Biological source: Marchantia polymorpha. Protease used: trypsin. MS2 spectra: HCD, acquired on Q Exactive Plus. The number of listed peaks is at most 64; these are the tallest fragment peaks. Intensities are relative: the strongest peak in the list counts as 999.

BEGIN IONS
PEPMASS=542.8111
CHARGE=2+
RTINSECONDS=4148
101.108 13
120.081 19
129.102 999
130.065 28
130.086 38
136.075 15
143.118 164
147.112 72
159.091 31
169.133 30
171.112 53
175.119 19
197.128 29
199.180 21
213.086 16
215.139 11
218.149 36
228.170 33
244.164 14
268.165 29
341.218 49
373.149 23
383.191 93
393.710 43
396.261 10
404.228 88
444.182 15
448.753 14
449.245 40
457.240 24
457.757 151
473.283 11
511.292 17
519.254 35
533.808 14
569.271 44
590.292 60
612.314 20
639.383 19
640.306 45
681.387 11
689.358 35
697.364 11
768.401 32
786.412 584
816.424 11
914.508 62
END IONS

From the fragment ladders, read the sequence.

The precursor ion (m/z 542.8111, charge 2+) has a neutral mass of 1083.608 Da.

Beginning at water plus a proton (19.018), read the y ions from the C-terminus:
y1 147.112: +128.094 = K
y2 218.149: +71.037 = A
y3 404.228: +186.079 = W
y4 519.254: +115.026 = D
y5 590.292: +71.038 = A
y6 689.358: +99.066 = V
y7 786.412: +97.054 = P
y8 914.508: +128.096 = K
Interval from the last y ion to the full peptide (MH+): 170.11 = a gap consistent with A + V, or G + L/I

b series read N-terminus first; origin at a proton (1.007):
b2 171.112: +170.105 = a gap consistent with A + V, or G + L/I
b4 396.261: +225.149 = a gap consistent with K + P
b(n) 681.387: +285.126 = a gap consistent with E + R
Gap from the last b ion to MH+ - H2O: 385.22 = a gap (residues unknown)

From these steps alone: <gap 170.105>KPVADWAK.

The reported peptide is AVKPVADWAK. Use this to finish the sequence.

- AV: calculated 170.106, observed 170.105
Peptide mass: 1083.608 Da (calculated).

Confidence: 0.99
Fragment matches: {"129.102": "y1-H2O", "786.412": "y7", "143.118": "a2", "457.757": "y8^2", "383.191": "int. PVAD", "404.228": "y3", "147.112": "y1", "914.508": "y8", "590.292": "y5", "171.112": "b2", "640.306": "int. PVADWA", "569.271": "int. PVADW", "393.710": "y7^2", "449.245": "y8-NH3^2", "130.086": "y1-NH3", "218.149": "y2", "519.254": "y4", "689.358": "y6", "228.170": "int. VK", "768.401": "y7-H2O", "159.091": "W immonium", "169.133": "int. PV-CO", "197.128": "int. PV", "268.165": "int. PVA", "373.149": "int. ADW", "448.753": "y8-H2O^2", "533.808": "prec-H2O^2", "101.108": "K immonium", "681.387": "b7", "396.261": "b4"}